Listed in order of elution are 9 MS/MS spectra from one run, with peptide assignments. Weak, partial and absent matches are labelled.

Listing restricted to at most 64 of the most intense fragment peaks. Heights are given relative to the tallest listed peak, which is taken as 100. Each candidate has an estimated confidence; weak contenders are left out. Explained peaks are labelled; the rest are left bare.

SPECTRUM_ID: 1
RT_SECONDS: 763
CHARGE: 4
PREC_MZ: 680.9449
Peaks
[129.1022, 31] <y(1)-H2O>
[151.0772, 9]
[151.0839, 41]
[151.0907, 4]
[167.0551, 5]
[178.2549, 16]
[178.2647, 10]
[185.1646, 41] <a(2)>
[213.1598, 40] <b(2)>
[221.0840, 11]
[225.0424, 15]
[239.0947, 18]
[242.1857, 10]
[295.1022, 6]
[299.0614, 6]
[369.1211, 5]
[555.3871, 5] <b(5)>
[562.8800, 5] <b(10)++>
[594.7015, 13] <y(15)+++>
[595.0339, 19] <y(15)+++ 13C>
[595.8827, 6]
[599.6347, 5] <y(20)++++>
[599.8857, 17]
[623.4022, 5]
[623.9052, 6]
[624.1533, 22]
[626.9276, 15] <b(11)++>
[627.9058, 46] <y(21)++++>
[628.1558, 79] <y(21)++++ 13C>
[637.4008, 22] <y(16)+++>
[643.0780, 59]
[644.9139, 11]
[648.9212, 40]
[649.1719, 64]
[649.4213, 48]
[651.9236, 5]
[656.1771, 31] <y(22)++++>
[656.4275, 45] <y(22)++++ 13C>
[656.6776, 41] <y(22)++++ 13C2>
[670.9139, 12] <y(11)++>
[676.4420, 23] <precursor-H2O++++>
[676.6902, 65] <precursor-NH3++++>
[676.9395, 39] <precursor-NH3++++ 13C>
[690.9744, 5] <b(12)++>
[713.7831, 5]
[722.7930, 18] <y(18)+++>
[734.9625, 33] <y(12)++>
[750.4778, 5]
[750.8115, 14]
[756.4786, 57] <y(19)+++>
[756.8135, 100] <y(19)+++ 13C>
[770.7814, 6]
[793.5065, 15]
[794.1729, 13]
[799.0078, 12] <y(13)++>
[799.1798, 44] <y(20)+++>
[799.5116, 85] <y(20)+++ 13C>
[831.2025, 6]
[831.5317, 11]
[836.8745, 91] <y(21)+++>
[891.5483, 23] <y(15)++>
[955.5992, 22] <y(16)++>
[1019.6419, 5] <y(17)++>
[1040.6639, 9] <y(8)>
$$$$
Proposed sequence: VLLKTKKKGQKKSGRPKKQRKQK [99%]
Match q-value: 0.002
Organism: Homo sapiens

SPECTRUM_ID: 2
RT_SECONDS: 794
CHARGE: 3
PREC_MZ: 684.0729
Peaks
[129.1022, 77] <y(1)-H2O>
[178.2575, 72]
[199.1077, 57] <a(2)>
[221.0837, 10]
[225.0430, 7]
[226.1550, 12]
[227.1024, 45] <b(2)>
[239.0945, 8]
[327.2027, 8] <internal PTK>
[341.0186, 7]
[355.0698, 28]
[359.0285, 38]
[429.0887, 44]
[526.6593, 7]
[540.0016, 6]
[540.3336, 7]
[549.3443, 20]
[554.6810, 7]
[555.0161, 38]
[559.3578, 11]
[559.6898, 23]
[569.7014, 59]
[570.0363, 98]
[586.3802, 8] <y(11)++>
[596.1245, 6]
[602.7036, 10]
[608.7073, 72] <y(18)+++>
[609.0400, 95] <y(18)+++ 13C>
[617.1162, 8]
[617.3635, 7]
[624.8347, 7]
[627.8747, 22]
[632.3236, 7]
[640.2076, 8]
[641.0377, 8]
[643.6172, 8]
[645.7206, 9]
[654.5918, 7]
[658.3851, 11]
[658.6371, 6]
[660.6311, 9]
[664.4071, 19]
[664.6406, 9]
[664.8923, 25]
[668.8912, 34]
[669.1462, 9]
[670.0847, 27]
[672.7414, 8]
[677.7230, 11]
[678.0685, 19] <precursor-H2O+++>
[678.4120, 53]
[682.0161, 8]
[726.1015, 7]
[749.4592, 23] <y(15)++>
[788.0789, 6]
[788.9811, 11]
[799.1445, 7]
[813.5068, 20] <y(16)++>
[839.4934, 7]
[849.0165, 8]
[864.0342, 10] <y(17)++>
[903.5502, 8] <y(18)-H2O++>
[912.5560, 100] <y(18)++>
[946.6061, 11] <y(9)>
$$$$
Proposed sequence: PEPTKSAPAPKKGSKKAVTK [90%]
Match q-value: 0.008
Organism: Homo sapiens

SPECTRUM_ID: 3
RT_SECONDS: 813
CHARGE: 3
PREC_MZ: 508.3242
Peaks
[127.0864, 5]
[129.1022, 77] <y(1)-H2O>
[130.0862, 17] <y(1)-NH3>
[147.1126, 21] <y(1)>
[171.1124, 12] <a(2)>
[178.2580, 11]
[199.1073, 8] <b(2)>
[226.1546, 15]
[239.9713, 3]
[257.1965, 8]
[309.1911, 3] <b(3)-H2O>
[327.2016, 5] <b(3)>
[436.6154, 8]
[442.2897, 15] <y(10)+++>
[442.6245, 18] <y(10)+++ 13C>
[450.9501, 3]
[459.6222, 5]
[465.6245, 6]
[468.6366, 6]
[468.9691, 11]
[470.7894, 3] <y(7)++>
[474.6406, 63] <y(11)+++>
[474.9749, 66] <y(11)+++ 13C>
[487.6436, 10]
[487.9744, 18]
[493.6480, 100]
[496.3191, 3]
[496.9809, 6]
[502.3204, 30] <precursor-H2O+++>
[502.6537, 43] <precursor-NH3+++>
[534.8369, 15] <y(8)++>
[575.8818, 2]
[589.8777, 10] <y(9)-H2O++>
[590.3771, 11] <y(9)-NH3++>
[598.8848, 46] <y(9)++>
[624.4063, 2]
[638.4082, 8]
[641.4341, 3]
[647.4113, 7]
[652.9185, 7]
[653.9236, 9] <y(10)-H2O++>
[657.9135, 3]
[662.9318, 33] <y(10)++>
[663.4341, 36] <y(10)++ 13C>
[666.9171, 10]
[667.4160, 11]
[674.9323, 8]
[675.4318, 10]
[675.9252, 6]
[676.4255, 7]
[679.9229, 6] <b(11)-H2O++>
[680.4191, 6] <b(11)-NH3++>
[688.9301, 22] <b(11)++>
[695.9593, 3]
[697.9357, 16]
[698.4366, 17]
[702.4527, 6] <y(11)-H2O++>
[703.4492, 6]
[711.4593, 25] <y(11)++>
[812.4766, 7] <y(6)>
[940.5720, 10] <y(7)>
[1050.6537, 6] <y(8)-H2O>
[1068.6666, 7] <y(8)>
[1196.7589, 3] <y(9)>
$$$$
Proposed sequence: TPKKKKKRFSFK [99%]
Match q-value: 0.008
Organism: Homo sapiens

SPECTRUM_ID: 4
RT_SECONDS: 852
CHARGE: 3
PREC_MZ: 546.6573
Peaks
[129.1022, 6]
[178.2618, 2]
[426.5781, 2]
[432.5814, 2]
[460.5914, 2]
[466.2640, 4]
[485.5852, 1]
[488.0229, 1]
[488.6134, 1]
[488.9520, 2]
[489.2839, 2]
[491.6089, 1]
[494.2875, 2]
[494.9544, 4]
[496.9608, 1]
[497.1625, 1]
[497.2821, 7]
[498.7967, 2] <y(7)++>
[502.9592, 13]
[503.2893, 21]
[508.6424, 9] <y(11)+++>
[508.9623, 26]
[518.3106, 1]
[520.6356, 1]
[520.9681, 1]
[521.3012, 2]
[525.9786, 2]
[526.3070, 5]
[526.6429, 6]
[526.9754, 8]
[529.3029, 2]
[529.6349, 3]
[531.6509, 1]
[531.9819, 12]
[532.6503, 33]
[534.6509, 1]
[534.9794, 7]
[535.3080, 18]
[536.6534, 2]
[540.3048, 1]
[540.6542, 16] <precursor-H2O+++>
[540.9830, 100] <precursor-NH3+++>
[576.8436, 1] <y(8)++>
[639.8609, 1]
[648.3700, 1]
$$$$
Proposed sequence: NSKRRHWRRTKL [60%]

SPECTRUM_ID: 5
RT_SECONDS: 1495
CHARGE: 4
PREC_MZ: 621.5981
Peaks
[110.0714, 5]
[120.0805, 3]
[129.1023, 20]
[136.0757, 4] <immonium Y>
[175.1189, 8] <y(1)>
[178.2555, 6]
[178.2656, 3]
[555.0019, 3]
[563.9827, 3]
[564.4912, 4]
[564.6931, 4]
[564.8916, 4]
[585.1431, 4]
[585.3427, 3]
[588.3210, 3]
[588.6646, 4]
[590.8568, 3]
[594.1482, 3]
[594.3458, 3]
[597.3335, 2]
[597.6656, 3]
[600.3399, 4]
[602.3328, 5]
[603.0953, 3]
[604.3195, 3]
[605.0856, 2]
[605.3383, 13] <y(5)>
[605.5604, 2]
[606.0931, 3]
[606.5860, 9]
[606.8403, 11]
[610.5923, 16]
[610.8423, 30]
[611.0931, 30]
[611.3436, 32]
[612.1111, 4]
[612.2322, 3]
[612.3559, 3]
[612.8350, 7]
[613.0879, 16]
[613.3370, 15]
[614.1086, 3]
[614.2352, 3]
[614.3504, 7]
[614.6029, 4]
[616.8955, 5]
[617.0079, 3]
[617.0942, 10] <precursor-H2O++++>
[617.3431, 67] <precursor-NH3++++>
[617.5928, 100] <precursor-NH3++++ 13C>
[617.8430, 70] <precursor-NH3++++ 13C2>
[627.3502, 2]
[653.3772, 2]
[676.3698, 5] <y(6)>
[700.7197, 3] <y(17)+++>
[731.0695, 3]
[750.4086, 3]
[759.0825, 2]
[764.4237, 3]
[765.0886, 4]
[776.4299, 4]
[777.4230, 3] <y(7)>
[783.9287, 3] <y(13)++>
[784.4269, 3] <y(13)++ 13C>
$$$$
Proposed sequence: VQRLTYRRRLSYNTASNKTR [90%]
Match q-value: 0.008
Organism: Homo sapiens

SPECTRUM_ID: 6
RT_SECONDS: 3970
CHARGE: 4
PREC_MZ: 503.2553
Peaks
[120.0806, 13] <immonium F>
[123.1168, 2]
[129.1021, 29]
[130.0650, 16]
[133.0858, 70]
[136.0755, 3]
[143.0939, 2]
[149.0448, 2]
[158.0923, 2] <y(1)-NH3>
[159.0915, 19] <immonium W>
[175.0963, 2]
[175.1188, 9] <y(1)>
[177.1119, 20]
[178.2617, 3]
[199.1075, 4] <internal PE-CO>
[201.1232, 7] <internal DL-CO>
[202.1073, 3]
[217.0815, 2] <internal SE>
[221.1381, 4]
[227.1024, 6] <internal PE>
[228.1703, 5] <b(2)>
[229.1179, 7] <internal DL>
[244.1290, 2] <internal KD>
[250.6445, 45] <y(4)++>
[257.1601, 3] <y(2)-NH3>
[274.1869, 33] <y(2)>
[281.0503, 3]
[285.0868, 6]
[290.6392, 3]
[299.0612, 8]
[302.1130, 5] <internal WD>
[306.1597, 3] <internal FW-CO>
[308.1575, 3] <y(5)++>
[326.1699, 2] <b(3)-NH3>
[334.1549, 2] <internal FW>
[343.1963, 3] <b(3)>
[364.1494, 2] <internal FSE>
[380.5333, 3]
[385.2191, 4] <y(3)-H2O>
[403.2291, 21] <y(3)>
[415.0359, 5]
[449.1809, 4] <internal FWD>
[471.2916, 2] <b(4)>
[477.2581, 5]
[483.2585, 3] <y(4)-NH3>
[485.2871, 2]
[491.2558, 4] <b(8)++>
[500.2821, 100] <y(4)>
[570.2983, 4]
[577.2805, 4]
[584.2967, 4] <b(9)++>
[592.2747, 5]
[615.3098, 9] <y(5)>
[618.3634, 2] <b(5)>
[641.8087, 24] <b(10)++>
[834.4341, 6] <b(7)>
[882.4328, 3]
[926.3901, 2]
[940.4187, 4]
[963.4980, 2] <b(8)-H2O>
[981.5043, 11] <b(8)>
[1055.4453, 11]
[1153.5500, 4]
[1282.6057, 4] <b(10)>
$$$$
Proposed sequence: VKDKFSEFWDLDPEVR [98%]
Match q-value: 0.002
Organism: Homo sapiens

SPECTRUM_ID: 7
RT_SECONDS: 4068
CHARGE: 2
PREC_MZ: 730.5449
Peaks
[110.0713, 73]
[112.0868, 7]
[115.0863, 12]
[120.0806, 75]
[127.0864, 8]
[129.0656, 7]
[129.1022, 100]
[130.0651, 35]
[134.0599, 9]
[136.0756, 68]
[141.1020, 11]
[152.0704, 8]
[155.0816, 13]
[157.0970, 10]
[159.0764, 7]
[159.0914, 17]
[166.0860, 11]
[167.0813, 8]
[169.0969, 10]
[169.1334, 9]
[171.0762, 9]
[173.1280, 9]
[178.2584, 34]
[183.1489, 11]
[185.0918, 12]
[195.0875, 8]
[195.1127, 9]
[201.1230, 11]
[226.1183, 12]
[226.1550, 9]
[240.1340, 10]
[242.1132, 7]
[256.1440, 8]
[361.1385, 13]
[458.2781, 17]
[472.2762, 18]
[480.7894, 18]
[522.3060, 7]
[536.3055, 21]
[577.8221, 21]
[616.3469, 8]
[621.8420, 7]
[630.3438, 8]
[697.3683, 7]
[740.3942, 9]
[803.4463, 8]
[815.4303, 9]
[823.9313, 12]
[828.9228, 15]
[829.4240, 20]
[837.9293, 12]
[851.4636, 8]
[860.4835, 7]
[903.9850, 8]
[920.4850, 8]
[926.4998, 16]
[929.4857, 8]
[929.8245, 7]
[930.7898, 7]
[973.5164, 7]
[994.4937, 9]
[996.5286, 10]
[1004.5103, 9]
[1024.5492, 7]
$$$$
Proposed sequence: not identified

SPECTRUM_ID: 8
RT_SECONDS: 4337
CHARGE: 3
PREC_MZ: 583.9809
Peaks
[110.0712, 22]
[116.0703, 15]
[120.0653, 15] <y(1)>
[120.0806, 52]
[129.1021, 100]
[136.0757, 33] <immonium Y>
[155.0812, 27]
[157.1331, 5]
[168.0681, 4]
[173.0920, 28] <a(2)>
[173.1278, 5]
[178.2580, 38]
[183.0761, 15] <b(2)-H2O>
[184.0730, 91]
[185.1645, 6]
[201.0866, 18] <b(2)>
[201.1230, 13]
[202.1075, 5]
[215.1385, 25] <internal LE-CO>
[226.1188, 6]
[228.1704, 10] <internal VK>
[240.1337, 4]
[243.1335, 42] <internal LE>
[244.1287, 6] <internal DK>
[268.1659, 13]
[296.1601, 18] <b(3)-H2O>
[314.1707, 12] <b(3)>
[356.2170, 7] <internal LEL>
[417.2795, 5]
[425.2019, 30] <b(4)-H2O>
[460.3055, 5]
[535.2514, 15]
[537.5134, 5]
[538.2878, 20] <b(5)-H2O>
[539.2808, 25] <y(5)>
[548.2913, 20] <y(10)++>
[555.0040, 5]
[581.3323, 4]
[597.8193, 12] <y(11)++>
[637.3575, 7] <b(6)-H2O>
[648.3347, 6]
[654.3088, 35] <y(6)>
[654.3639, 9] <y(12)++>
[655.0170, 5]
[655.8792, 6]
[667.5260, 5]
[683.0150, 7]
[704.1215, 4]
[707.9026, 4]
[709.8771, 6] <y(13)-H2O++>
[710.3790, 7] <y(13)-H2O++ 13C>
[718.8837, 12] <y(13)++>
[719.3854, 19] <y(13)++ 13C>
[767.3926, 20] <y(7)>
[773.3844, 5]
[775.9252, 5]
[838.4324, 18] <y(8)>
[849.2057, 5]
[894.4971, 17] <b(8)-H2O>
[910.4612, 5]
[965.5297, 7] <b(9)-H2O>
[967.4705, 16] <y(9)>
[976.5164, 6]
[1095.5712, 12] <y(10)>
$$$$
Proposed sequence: EALELVKEAIDKAGYT [99%]
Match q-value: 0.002
Organism: Homo sapiens

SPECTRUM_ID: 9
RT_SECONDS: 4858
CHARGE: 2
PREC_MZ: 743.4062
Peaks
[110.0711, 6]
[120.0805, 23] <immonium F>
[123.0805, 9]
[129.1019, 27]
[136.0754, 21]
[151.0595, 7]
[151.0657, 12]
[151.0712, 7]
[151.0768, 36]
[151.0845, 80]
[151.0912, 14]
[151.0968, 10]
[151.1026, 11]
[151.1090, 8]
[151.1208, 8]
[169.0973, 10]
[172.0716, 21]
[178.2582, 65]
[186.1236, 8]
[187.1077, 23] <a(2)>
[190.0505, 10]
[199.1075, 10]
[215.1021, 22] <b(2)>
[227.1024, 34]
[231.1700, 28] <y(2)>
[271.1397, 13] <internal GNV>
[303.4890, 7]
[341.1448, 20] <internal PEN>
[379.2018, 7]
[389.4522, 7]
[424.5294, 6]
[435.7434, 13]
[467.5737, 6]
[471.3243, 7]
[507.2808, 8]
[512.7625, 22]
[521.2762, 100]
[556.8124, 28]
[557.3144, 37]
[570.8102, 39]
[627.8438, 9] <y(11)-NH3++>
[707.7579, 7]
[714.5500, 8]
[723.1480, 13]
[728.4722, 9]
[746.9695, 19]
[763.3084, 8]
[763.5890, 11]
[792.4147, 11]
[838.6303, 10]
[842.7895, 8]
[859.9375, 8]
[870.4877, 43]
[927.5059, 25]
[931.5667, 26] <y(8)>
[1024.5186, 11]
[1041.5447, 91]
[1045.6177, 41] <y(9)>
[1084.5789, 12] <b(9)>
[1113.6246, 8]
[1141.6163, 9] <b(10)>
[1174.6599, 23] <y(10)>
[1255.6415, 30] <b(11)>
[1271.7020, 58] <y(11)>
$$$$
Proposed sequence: VDPENFRLLGNVL [98%]
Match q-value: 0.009

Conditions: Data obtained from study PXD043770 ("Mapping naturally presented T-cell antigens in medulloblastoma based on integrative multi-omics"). Derived from Homo sapiens. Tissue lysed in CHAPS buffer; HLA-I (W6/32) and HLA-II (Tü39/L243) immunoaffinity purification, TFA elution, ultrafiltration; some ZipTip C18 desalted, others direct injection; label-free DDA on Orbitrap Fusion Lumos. The sample: material: brain tumor tissue; clinical group: medulloblastoma; extract: HLA class II immunoprecipitation (Tü39 and L243). The analysis was done without digesting the sample with a protease. The fragmentation method was HCD, and the measurements were made on Orbitrap Fusion Lumos.